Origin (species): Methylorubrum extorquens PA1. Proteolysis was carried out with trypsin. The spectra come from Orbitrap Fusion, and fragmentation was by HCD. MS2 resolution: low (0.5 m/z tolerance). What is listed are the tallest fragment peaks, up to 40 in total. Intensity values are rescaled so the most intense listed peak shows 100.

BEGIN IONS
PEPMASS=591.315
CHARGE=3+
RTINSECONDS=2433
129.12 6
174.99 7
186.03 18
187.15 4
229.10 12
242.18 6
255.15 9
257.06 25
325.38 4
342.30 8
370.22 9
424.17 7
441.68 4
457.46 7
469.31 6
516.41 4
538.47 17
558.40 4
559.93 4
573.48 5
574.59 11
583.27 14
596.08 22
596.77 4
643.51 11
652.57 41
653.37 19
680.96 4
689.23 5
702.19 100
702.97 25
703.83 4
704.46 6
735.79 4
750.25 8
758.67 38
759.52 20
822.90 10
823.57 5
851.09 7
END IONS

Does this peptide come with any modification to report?
No reportable modification.

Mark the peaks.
{"174.99": "y1", "538.47": "y9^2+", "596.08": "y10^2+", "652.57": "y11^2+", "702.19": "y12^2+", "758.67": "y13^2+", "822.90": "y15^2+", "851.09": "y16^2+", "129.12": "b2", "186.03": "b3", "257.06": "b4", "370.22": "b5", "469.31": "b6", "643.51": "y11-H2O^2+", "583.27": "b12-H2O^2+", "229.10": "a4"}

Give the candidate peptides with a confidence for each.
AGGAIVIDNSRESVVER (prob. 99%)